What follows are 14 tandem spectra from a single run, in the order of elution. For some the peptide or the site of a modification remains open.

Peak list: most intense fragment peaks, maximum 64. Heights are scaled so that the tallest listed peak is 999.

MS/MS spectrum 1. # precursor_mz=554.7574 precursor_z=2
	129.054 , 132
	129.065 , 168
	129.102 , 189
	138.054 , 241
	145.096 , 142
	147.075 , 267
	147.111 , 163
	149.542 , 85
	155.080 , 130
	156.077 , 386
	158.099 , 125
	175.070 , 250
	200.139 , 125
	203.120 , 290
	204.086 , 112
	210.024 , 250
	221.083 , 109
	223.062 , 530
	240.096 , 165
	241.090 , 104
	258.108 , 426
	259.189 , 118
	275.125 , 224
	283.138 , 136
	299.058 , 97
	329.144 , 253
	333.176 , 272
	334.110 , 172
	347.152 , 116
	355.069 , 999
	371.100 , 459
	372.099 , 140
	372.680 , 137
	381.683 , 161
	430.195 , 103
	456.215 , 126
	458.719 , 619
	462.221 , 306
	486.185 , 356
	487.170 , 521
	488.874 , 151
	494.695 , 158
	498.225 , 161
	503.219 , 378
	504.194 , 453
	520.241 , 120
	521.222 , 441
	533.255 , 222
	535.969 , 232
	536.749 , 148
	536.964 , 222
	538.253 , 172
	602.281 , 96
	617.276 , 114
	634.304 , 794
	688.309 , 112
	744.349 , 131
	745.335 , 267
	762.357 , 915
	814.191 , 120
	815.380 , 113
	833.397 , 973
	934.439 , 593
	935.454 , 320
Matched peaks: 147.111 (y1), 333.176 (y3), 462.221 (y4), 533.255 (y5), 634.304 (y6), 762.357 (y7), 381.683 (y7++), 833.397 (y8), 934.439 (y9), 175.070 (b2), 347.152 (b4), 129.102 (y1-H2O), 617.276 (y6-NH3), 744.349 (y7-H2O), 745.335 (y7-NH3), 372.680 (y7-H2O++), 815.380 (y8-H2O), 458.719 (y9-H2O++), 258.108 (b3-H2O), 329.144 (b4-H2O), 147.075 (a2)
Sequence: SSTAQTAEGEK [99%]
Mass error: -3.7 ppm | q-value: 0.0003 | Order not fixed by the main ion series: G9-E10

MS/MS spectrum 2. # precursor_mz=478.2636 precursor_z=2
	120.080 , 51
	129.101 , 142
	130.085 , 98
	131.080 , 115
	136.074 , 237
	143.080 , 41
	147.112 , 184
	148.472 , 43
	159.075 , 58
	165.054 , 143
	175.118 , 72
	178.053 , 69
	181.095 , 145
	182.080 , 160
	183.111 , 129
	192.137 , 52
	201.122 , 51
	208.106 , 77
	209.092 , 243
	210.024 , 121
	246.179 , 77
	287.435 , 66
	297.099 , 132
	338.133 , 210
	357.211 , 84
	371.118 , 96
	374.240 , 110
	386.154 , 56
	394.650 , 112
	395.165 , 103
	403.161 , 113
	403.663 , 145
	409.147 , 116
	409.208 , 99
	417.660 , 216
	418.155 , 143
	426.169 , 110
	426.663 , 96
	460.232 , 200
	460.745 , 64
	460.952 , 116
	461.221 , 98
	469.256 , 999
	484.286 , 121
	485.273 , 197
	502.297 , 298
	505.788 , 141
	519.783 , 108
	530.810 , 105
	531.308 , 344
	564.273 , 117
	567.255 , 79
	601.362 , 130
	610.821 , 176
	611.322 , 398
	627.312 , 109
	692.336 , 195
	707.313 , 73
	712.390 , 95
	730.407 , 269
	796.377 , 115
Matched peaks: 147.112 (y1), 246.179 (y2), 374.240 (y3), 502.297 (y4), 601.362 (y5), 730.407 (y6), 129.101 (y1-H2O), 130.085 (y1-NH3), 357.211 (y3-NH3), 484.286 (y4-H2O), 485.273 (y4-NH3), 712.390 (y6-H2O), 208.106 (b2-H2O), 209.092 (b2-NH3), 338.133 (b3-NH3), 564.273 (b5-H2O), 692.336 (b6-H2O), 469.256 (p-H2O++)
Sequence: QPEVQQVK [99%]
Mass error: -0.8 ppm | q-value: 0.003 | Order not fixed by the main ion series: Q1-P2

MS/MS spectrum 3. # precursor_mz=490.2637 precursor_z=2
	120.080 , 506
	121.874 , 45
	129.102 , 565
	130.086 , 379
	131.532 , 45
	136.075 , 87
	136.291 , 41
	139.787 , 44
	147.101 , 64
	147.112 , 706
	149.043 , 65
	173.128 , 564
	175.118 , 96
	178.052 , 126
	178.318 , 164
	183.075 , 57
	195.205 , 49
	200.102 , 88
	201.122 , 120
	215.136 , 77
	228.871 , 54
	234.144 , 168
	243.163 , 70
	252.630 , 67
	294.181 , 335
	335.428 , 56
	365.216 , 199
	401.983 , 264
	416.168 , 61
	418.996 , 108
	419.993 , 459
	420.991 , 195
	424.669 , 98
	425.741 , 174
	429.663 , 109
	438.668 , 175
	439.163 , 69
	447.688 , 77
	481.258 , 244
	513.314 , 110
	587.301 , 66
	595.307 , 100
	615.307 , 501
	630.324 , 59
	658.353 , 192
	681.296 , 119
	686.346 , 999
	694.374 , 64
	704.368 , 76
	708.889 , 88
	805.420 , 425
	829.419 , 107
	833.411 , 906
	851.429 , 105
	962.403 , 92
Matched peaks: 147.112 (y1), 294.181 (y2), 365.216 (y3), 595.307 (y5), 694.374 (y6), 425.741 (y7++), 615.307 (b5), 686.346 (b6), 833.411 (b7), 129.102 (y1-H2O), 130.086 (y1-NH3), 658.353 (a6), 805.420 (a7), 481.258 (p-H2O++), 173.128 (int VT-CO), 201.122 (int VT), 120.080 (Imm-F)
Sequence: ERVTEAFK [90%]
Mass error: -0.6 ppm | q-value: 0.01 | Order not fixed by the main ion series: T4-E5

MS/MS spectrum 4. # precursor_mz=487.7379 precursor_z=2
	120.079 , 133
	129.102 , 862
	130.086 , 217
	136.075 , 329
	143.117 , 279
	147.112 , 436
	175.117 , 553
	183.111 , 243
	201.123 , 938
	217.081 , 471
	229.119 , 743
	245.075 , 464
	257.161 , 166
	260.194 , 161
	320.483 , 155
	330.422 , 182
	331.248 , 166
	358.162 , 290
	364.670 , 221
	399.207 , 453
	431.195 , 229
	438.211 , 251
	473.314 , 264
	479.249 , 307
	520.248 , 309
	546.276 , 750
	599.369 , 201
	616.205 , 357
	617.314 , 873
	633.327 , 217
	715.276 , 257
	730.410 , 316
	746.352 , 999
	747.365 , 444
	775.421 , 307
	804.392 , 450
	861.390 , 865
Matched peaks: 175.117 (y1), 399.207 (y3), 546.276 (y4), 617.314 (y5), 746.352 (y6), 861.390 (y7), 431.195 (y7++), 229.119 (b2), 358.162 (b3), 364.670 (y6-H2O++), 201.123 (a2), 217.081 (int DE-CO), 245.075 (int DE), 120.079 (Imm-F)
Sequence: LDEAFSHR [95%]
Mass error: -0.5 ppm | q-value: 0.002 | Order not fixed by the main ion series: S6-H7

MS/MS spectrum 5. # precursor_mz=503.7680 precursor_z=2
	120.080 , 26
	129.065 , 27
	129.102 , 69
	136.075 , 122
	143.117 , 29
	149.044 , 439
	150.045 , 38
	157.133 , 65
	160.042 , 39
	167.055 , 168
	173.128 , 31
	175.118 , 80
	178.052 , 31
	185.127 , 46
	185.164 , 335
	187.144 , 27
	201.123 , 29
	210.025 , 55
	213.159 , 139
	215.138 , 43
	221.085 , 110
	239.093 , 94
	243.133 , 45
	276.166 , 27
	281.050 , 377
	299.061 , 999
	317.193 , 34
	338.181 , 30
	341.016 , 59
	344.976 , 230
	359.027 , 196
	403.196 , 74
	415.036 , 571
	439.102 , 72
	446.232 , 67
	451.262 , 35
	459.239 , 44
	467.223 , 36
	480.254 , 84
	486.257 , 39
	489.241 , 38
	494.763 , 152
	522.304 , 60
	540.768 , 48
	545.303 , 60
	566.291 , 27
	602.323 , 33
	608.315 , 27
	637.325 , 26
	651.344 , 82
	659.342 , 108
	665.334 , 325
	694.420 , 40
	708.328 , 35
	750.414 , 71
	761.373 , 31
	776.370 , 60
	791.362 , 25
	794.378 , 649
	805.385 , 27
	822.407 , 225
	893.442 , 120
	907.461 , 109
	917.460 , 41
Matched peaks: 175.118 (y1), 276.166 (y2), 480.254 (y4), 608.315 (y5), 665.334 (y6), 794.378 (y7), 907.461 (y8), 213.159 (b2), 776.370 (y7-H2O), 566.291 (b6-H2O), 185.164 (a2), 494.763 (p-H2O++), 120.080 (Imm-F)
Sequence: VLEGQGFTR [99%]
Mass error: -2.9 ppm | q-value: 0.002 | Order not fixed by the main ion series: G6-F7

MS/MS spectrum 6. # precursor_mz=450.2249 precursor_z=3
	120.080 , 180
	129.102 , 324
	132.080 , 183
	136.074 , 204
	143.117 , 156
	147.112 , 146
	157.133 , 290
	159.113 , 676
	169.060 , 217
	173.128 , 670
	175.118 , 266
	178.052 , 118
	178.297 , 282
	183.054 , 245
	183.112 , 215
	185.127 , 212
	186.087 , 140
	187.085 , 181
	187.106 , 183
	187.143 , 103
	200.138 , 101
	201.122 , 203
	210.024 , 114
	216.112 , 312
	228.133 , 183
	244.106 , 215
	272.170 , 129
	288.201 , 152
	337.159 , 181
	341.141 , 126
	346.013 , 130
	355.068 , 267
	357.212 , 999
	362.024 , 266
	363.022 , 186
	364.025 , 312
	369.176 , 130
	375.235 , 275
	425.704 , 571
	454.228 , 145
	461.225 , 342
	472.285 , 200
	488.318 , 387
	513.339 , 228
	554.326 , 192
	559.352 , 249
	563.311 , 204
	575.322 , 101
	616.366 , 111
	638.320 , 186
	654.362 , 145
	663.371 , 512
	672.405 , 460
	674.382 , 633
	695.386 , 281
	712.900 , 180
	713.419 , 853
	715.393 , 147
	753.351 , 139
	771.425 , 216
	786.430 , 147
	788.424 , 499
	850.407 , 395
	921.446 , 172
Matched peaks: 175.118 (y1), 638.320 (y5), 753.351 (y6), 850.407 (y7), 425.704 (y7++), 921.446 (y8), 461.225 (y8++), 244.106 (b2), 216.112 (a2), 136.074 (Imm-Y)
Sequence: GWAIAPDGDKYR [99%]
Mass error: -3.2 ppm | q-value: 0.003 | Order not fixed by the main ion series: G1-W2, A3-I4, G8-Y11

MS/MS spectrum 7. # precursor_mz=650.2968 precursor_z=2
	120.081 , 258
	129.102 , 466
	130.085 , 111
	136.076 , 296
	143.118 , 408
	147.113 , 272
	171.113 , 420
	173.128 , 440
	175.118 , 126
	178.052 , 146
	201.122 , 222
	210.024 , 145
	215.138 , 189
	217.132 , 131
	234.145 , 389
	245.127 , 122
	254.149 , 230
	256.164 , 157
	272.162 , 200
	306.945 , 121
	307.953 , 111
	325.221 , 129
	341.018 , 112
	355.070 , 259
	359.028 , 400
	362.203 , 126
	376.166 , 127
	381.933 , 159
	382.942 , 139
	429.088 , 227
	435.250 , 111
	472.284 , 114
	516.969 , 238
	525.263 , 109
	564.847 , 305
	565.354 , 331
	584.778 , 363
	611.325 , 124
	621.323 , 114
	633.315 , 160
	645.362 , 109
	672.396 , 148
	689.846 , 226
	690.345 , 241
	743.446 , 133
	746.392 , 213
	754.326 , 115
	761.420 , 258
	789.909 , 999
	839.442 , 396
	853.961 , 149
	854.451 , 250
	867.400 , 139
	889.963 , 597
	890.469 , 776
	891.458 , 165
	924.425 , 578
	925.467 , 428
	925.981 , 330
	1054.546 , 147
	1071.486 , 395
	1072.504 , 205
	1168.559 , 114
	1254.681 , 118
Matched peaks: 147.113 (y1), 234.145 (y2), 867.400 (y9), 924.425 (y10), 1071.486 (y11), 1168.559 (y12), 584.778 (y12++), 376.166 (b3), 129.102 (y1-H2O), 130.085 (y1-NH3), 120.081 (Imm-F), 136.076 (Imm-Y)
Sequence: MPFGGGGPYAMSK [99%]
Mass error: +0.2 ppm | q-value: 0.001 | Order not fixed by the main ion series: G5-M11

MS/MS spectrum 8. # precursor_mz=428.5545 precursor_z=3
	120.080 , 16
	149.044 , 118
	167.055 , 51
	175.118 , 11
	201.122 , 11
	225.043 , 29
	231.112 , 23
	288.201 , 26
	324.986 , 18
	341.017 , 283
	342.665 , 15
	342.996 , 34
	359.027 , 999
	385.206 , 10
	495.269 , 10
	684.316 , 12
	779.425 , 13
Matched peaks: 779.425 (y6), 495.269 (y8-H2O++), 120.080 (Imm-F)
Sequence: EFEVDEIKFK [60%]; none of these [40%]

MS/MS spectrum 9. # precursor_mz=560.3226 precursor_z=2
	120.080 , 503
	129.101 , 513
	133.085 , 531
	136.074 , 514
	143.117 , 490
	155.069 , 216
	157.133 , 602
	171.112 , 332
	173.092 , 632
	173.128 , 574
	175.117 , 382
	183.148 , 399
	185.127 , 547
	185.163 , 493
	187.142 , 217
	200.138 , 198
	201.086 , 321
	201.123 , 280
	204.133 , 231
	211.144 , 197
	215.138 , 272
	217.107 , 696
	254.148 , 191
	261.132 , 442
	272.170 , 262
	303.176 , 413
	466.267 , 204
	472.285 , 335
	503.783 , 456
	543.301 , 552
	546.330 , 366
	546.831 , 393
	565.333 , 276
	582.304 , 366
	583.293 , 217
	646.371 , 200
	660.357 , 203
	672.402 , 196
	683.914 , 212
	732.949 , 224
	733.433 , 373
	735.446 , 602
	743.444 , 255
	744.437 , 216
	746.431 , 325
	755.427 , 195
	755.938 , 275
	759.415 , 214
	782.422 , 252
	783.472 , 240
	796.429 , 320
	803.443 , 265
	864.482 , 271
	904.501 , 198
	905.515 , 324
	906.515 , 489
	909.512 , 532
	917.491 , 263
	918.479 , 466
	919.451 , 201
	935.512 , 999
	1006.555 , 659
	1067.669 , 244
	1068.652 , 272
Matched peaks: 466.267 (y4), 565.333 (y5), 735.446 (y7), 864.482 (y8), 935.512 (y9), 1006.555 (y10), 503.783 (y10++), 185.127 (b2), 129.101 (y1-H2O), 918.479 (y9-NH3), 157.133 (a2), 120.080 (Imm-F)
Sequence: IAAEGLVFATK [90%]
Mass error: -2.6 ppm | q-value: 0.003 | Order not fixed by the main ion series: G5-L6, F8-K11

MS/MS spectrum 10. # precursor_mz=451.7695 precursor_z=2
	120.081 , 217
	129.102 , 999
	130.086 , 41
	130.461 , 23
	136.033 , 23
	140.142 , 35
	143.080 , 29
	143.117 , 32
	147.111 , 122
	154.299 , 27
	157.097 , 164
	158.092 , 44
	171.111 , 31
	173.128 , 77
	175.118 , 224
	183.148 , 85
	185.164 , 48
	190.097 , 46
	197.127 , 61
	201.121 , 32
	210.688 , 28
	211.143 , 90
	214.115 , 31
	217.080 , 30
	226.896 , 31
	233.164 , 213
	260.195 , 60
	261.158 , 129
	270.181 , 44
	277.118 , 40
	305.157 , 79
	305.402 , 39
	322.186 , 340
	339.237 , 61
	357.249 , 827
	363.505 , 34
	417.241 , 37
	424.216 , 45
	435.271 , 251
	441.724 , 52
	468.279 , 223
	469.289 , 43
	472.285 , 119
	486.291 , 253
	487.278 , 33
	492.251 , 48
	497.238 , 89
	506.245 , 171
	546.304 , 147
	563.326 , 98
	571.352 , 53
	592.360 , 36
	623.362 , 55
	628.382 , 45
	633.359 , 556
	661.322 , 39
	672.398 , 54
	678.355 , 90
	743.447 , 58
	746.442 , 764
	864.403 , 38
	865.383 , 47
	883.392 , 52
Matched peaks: 147.111 (y1), 260.195 (y2), 357.249 (y3), 486.291 (y4), 633.359 (y5), 746.442 (y6), 157.097 (b2), 270.181 (b3), 130.086 (y1-NH3), 339.237 (y3-H2O), 468.279 (y4-H2O), 129.102 (a2), 183.148 (int PL-CO), 211.143 (int PL), 233.164 (int LF-CO), 261.158 (int LF), 277.118 (int FE), 120.081 (Imm-F)
Sequence: GVLFEPLK [99%]
Mass error: -3.2 ppm | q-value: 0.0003 | Order not fixed by the main ion series: G1-V2

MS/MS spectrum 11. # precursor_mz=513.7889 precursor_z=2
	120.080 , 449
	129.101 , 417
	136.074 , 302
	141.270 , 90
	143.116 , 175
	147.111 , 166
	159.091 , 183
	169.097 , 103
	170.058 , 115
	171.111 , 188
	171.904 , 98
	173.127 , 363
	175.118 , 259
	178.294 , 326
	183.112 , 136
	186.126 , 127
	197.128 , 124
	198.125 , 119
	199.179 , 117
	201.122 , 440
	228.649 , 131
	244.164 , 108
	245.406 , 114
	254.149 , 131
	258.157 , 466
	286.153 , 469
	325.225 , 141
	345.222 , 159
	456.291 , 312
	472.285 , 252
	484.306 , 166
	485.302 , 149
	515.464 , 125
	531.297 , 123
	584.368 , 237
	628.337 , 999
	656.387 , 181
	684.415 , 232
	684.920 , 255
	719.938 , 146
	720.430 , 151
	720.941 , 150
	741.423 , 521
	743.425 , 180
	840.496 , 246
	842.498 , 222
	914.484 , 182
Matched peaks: 175.118 (y1), 345.222 (y3), 628.337 (y6), 741.423 (y7), 840.496 (y8), 286.153 (b2), 258.157 (a2), 159.091 (Imm-W)
Sequence: WVLPADLGR [99%]
Mass error: -2.5 ppm | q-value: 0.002 | Order not fixed by the main ion series: P4-D6, L7-G8

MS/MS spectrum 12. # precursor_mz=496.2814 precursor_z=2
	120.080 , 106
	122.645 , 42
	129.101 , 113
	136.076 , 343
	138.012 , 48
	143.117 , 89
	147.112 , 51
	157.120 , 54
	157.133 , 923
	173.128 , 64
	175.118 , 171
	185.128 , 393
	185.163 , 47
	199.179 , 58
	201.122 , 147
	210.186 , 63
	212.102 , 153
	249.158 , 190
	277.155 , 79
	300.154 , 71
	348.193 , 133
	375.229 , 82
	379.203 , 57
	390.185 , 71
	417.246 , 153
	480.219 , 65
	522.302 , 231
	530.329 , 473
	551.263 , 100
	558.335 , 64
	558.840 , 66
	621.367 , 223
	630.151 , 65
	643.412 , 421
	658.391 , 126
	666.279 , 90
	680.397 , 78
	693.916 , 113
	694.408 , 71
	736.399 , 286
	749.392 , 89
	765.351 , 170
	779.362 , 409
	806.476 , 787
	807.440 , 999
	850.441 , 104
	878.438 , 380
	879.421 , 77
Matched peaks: 175.118 (y1), 375.229 (y3), 522.302 (y4), 621.367 (y5), 736.399 (y6), 807.440 (y7), 185.128 (b2), 157.133 (a2), 300.154 (int LAD), 120.080 (Imm-F)
Sequence: ALADVFSLR [95%]
Mass error: -1.6 ppm | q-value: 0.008 | Order not fixed by the main ion series: A1-L2, S7-L8
Looks chimeric with: ALYLLLER (2+), giving 348.193 (b3), 417.246 (y3), 530.329 (y4), 643.412 (y5), 806.476 (y6)

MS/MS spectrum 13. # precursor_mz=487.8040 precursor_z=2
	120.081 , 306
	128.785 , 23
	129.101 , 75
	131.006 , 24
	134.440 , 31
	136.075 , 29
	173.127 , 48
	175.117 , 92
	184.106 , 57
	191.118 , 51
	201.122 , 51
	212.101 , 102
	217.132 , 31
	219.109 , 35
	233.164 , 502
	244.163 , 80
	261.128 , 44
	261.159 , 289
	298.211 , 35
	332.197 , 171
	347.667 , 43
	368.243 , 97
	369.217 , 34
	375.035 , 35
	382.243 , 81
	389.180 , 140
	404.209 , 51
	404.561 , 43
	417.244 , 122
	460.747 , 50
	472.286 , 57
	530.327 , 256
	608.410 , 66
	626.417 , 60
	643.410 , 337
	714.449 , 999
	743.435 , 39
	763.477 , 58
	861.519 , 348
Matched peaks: 175.117 (y1), 417.244 (y3), 530.327 (y4), 643.410 (y5), 714.449 (y6), 861.519 (y7), 261.159 (b2), 332.197 (b3), 233.164 (a2), 298.211 (int ALI), 120.081 (Imm-F)
Sequence: IFALIIER [95%]
Mass error: -2.7 ppm | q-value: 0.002 | Order not fixed by the main ion series: I6-E7

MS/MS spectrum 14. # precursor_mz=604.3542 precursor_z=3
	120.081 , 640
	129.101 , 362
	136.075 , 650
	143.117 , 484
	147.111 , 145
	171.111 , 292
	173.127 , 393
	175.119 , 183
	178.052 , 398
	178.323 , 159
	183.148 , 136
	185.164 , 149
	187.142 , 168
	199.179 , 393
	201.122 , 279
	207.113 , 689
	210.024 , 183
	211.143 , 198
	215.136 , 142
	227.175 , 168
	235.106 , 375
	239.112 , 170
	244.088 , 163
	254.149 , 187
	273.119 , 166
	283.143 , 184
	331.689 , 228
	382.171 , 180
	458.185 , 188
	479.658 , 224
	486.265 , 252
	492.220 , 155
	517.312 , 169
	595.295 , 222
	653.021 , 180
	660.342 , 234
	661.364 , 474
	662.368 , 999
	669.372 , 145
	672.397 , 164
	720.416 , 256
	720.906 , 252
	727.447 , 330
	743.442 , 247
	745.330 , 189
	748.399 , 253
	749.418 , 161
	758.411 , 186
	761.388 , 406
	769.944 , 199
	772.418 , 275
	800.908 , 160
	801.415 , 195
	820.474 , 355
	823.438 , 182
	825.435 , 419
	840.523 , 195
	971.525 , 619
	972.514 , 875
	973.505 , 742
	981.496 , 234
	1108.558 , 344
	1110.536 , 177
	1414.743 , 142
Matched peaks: 175.119 (y1), 660.342 (y6), 761.388 (y7), 971.525 (y9), 486.265 (y9++), 517.312 (b4), 727.447 (b6), 120.081 (b2-H2O++)
Sequence: KQFLPIIPITINNSGR [90%]
Mass error: -3.2 ppm | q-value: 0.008 | Order not fixed by the main ion series: K1-L4, P5-I6, P8-I9, I11-G15

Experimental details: The sample was digested using trypsin. These are HCD spectra acquired on LTQ Orbitrap Elite.